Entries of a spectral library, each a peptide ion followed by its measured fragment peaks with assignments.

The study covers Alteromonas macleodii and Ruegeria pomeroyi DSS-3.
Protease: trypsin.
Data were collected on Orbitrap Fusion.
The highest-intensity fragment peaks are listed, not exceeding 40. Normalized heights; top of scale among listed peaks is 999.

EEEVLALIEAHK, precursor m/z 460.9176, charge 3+
<pre>
157.133 613 (internal-LA-CO)
167.080 216
173.128 261
175.119 653
183.113 273
185.128 435 (internal-LA)
185.165 146
195.076 298
199.180 113
201.123 543 (internal-EV-CO)
209.103 270 (internal-AH)
213.086 432
229.118 299 (internal-EV)
231.097 135 (a2)
241.081 734 (b2-H2O)
259.091 159 (b2)
266.160 148 (y2-H2O)
284.171 402 (y2)
324.192 139
355.207 322 (y3)
359.026 152
370.124 297 (b3-H2O)
401.289 115
405.177 114
414.847 258
447.772 127 (y8 2+)
448.264 110
466.241 282 (y4-H2O)
469.190 242 (b4-H2O)
484.252 649 (y4)
502.224 400
514.741 277
597.335 913 (y5)
599.796 999
615.308 118
617.355 301
635.308 977
710.419 597 (y6)
764.434 110 (y7-NH3)
781.451 687 (y7)
</pre>
Conf.: 99%

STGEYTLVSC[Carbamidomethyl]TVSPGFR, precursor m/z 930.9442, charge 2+
<pre>
159.091 48
171.076 77 (b2-H2O)
175.119 168 (y1)
185.128 138
215.140 124 (internal-TL)
228.098 112 (b3-H2O)
243.134 48
247.108 49
298.212 148
357.140 46 (b4-H2O)
358.138 75
375.151 143 (b4)
414.201 87
459.236 152 (y4-NH3)
473.180 92
476.261 424 (y4)
516.220 81
525.232 45
544.214 83
563.294 287 (y5)
586.213 72
603.244 84
638.317 86
711.310 83
734.342 94 (b7-H2O)
763.409 106 (y7)
923.437 215 (y8)
967.464 93
968.449 68
1010.471 999 (y9)
1019.479 77
1098.502 47
1109.540 620 (y10)
1153.567 90
1222.623 330 (y11)
1290.637 82
1323.669 362 (y12)
1395.698 91
1396.681 47
1486.746 130 (y13)
</pre>
Conf.: 99%